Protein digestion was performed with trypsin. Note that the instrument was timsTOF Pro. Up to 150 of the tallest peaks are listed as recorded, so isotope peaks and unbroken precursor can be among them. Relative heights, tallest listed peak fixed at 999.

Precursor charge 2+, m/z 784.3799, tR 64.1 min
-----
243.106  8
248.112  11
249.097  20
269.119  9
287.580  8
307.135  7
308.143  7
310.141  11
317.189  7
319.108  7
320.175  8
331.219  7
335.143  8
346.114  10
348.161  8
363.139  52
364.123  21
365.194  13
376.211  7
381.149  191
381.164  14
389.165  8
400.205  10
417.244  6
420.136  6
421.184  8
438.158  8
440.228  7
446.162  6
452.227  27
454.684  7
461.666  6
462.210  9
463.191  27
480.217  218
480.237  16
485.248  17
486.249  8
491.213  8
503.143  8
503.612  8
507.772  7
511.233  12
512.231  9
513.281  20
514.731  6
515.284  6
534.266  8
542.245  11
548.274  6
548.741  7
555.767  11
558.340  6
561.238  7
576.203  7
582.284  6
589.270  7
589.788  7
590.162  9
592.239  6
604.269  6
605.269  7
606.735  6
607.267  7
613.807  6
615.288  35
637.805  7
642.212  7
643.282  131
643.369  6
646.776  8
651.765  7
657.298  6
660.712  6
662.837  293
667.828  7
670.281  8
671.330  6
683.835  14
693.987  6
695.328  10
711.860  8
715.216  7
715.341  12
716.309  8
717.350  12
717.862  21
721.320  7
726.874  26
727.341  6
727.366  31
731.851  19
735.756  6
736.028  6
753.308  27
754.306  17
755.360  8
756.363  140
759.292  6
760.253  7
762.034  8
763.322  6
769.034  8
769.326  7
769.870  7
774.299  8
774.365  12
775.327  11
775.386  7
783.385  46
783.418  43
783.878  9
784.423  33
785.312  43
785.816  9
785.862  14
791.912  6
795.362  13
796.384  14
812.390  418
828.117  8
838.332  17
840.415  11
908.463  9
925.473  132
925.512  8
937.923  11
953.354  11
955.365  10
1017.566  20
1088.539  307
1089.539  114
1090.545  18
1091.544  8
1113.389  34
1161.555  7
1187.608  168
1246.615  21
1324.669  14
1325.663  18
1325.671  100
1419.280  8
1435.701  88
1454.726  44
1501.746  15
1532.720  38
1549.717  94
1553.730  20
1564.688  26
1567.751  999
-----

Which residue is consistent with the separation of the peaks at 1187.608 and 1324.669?
Observed 137.061, residue mass 137.059, matched to histidine (H).

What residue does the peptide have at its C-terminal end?
Arginine (R).

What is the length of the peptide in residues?
12 amino acid residues.

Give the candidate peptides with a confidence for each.
1) DQHVYLPTEYFR (confidence 99%)

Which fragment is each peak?
* 363.14 = b3-18
* 364.12 = b3-17
* 365.19 = int. QHV
* 381.15 = b3
* 452.23 = a4
* 462.21 = b4-18
* 463.19 = b4-17
* 480.22 = b4
* 485.25 = y3
* 486.25 = y3 isotope
* 491.21 = int. PTEY
* 513.28 = int. HVYL
* 615.29 = a5
* 643.28 = b5
* 662.84 = y10(2+)
* 715.34 = y5
* 717.86 = y11-18(2+)
* 726.87 = y11(2+)
* 756.36 = b6
* 775.39 = precursor-18(2+)
* 795.36 = y6-17
* 812.39 = y6
* 908.46 = y7-17
* 925.47 = y7
* 1088.54 = y8
* 1089.54 = y8 isotope
* 1090.55 = y8 2nd isotope
* 1091.54 = y8 3rd isotope
* 1187.61 = y9
* 1324.67 = y10
* 1325.66 = y10 isotope
* 1435.70 = y11-17
* 1567.75 = precursor

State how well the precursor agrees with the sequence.
Against the calculated m/z of 784.3806, the error is -0.9 ppm.